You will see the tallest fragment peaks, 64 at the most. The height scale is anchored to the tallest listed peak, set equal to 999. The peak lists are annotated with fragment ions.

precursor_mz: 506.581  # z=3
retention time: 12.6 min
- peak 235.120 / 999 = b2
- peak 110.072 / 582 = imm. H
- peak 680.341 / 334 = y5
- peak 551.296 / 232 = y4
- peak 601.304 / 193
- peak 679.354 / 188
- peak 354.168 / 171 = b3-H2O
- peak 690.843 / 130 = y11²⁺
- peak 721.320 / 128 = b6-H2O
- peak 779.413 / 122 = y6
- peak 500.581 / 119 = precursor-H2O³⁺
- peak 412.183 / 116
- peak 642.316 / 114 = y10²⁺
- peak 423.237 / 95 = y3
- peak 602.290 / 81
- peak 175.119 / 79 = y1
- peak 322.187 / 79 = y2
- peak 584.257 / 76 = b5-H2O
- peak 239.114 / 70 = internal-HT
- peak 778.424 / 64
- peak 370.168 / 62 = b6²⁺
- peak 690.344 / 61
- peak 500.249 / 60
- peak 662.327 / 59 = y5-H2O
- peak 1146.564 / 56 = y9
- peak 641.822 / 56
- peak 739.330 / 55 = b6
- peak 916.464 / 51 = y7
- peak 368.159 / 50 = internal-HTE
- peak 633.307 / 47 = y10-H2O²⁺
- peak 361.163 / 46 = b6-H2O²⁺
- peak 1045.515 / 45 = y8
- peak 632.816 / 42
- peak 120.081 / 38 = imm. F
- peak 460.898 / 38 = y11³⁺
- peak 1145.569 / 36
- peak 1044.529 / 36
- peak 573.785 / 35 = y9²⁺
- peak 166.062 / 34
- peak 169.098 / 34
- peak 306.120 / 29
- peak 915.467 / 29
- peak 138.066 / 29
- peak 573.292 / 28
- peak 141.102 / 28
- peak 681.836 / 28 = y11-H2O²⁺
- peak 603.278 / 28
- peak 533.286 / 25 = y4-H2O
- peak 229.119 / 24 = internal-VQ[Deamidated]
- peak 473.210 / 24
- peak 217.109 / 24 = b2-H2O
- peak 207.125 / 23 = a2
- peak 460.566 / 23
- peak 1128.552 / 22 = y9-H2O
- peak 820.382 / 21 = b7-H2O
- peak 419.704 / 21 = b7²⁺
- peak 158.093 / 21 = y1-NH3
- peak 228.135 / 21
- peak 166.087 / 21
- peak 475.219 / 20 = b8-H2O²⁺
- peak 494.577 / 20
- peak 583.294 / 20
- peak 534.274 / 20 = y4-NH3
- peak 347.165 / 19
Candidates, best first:
#1 HPHTEHVQ[Deamidated]QTFR - near certain, 99%
PTMs: deamidation on Q8
Elemental formula: C66H96N22O20
Calculated mass: 1516.7171 Da
Bond coverage: 11 of 11
Observed mass: 1516.721 Da

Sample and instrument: Sample source (organism): Homo sapiens. Enzyme: trypsin. Tandem mass spectra were obtained by HCD.